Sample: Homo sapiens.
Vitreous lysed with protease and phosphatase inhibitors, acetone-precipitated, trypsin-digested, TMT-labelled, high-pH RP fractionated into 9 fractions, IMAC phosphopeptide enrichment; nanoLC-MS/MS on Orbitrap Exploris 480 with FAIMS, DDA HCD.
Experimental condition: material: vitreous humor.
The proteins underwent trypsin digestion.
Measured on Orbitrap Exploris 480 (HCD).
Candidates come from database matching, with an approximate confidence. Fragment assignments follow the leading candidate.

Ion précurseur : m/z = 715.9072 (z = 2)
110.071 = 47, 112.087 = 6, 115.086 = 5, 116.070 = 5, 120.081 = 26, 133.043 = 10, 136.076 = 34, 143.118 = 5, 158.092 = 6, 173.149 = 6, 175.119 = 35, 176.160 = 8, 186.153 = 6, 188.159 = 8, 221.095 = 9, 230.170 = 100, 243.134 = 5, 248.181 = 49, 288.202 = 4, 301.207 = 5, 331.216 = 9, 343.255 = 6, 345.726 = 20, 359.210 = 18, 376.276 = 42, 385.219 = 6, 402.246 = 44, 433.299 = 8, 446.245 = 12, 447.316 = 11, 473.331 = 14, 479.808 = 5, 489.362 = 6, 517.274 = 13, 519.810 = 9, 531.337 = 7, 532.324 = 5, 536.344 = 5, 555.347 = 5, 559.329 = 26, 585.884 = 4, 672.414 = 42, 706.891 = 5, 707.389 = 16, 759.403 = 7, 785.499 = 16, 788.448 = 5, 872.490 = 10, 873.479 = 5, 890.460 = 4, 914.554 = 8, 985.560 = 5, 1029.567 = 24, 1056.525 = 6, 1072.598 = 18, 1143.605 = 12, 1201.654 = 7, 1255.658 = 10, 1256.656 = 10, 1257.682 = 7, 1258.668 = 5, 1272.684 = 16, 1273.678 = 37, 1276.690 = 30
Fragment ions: {"imm. R-NH3": 112.087, "y1-NH3": 158.092, "y1": 175.119, "tag ion": 230.170, "y2": 288.202, "a1": 331.216, "b1": 359.210, "y3-NH3": 385.219, "y3": 402.246, "b2": 446.245, "y4": 517.274, "a3": 531.337, "b3": 559.329, "b4": 672.414, "parent-H2O++": 706.891, "parent-NH3++": 707.389, "y6": 759.403, "b5": 785.499, "y7": 872.490, "b6": 914.554, "y8": 985.560, "b7": 1029.567, "y9": 1072.598, "b8": 1143.605}
Assignment: (+229.16)-ESLLLEDNIR [99%]
Chemical formula: C59[13C]4H108N15[15N]O21 | Explained intensity: 47% | Bonds covered: 9 of 9 | Protein: Ceruloplasmin (CP, P00450) | Residues: 589-598 | Precursor neutral mass: 1429.800 Da | Order not fixed by the main ion series: none